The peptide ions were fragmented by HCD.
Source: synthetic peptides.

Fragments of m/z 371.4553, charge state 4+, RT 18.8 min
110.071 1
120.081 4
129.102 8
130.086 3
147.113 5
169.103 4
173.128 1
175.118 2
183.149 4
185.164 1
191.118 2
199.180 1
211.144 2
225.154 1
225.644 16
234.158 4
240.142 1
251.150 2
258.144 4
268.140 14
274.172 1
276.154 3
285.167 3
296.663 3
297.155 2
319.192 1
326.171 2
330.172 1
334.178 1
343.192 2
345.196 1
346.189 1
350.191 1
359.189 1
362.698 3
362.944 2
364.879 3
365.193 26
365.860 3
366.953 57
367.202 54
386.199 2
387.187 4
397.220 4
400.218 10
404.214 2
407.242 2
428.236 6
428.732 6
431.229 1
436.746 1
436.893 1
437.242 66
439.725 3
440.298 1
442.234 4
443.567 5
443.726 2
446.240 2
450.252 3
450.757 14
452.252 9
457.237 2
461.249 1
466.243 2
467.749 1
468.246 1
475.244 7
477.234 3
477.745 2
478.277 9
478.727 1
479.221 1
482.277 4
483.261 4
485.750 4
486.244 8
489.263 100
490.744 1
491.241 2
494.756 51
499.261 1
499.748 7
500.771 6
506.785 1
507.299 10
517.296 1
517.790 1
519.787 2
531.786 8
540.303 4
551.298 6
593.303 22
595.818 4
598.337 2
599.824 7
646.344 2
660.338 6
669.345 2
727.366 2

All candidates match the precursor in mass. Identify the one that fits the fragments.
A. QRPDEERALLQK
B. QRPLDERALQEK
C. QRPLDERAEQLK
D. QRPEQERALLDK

B, namely QRPLDERALQEK. Compare the matched b and y ions: 8 for A, 14 for B, 12 for C and 7 for D.

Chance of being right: 0.99
Explained peaks: 129.102 (y1-18) | 130.086 (y1-17) | 147.113 (y1) | 183.149 (internal PL-28) | 211.144 (internal PL) | 258.144 (y2-18) | 268.140 (b2-17) | 276.154 (y2) | 285.167 (b2) | 296.663 (b5-18^2) | 297.155 (b5-17^2) | 326.171 (internal PLD) | 330.172 (y8^3) | 365.193 (b3-17) | 366.953 (p-18^4) | 367.202 (p-17^4) | 386.199 (y3-18) | 387.187 (y3-17) | 400.218 (y10^3) | 404.214 (y3) | 428.236 (y7-18^2) | 428.732 (y7-17^2) | 437.242 (y7^2) | 439.725 (b7-17^2) | 446.240 (b11^3) | 452.252 (y11^3) | 475.244 (b8-17^2) | 478.277 (b4-17) | 485.750 (y8-18^2) | 486.244 (y8-17^2) | 494.756 (y8^2) | 517.296 (y4) | 531.786 (b9-17^2) | 540.303 (b9^2) | 551.298 (y9^2) | 593.303 (b5-17) | 595.818 (b10-17^2) | 599.824 (y10^2) | 660.338 (b11-17^2)